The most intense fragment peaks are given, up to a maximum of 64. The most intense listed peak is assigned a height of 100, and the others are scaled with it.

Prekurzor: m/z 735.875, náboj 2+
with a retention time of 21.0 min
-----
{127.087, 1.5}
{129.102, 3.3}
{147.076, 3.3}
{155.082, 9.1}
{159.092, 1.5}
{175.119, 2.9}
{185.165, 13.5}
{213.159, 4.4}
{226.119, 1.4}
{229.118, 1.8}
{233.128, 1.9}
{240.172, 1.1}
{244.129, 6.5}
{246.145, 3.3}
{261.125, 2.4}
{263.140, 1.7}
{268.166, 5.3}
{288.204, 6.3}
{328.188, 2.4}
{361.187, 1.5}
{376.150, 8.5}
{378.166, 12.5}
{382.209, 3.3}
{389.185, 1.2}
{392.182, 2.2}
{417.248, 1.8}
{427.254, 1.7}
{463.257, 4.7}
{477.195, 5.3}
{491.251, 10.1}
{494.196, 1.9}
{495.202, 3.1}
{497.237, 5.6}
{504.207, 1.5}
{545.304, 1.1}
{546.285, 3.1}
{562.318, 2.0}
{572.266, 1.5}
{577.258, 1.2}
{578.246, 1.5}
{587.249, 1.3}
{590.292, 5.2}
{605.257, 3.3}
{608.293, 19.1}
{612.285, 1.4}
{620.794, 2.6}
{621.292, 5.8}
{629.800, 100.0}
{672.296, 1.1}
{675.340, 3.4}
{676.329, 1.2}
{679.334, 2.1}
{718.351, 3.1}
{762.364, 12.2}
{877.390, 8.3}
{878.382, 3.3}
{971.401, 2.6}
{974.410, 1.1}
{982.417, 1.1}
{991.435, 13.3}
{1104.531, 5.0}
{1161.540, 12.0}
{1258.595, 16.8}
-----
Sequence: LVPGLNDSEEEIR, high, 99%
Elemental formula: C62H103N17O24
Monoisotopic mass: 1469.7362 Da
Bonds covered: 10 of 12
Measured neutral mass: 1469.735 Da
Specificity: one end was not made by the enzyme
Identified fragments:
| m/z | ion |
|---|---|
| 127.087 | int. PG-CO |
| 155.082 | int. PG |
| 175.119 | y1+ |
| 185.165 | a2+ |
| 213.159 | b2+ |
| 268.166 | int. PGL |
| 288.204 | y2+ |
| 382.209 | int. PGLN |
| 417.248 | y3+ |
| 497.237 | int. PGLND |
| 546.285 | y4+ |
| 572.266 | y10-H2O++ |
| 620.794 | y11-H2O++ |
| 621.292 | y11-NH3++ |
| 629.800 | y11++ |
| 679.334 | y12++ |
| 762.364 | y6+ |
| 877.390 | y7+ |
| 974.410 | y8-NH3+ |
| 991.435 | y8+ |
| 1161.540 | y10+ |
| 1258.595 | y11+ |

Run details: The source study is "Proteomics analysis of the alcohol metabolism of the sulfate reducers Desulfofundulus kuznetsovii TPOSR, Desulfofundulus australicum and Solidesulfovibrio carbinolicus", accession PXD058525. Protein cleavage by trypsin. The instrument was Orbitrap Exploris 480, and the fragmentation method was HCD.